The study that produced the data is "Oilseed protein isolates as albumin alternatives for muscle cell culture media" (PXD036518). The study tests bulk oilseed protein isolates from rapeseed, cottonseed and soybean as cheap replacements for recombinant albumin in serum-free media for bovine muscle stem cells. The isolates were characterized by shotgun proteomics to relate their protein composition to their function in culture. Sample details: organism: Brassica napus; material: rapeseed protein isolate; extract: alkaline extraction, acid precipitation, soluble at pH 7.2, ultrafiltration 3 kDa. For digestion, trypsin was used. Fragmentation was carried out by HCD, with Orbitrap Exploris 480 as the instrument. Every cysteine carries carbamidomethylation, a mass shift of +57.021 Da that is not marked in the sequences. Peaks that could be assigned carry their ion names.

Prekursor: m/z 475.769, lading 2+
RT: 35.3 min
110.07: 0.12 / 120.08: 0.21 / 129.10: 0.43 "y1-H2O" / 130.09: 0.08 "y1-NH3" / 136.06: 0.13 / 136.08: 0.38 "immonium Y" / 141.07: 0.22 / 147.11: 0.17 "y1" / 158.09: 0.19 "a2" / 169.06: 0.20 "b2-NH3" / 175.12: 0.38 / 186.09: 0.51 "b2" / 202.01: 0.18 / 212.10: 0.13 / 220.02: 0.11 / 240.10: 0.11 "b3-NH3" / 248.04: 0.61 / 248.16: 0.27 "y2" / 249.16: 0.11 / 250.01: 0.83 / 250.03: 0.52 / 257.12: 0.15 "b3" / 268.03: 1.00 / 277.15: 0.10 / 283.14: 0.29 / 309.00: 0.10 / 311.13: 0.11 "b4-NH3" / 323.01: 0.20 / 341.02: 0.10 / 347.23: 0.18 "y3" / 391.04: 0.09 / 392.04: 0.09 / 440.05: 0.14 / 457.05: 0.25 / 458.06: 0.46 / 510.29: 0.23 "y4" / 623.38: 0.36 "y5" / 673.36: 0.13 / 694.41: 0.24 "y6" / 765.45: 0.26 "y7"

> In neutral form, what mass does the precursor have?
Result 949.523 Da; calc: (m/z − 1.00728) × 2.

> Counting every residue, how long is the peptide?
It has 9 residues.

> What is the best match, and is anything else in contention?
ANAALYVTK, secure, 99%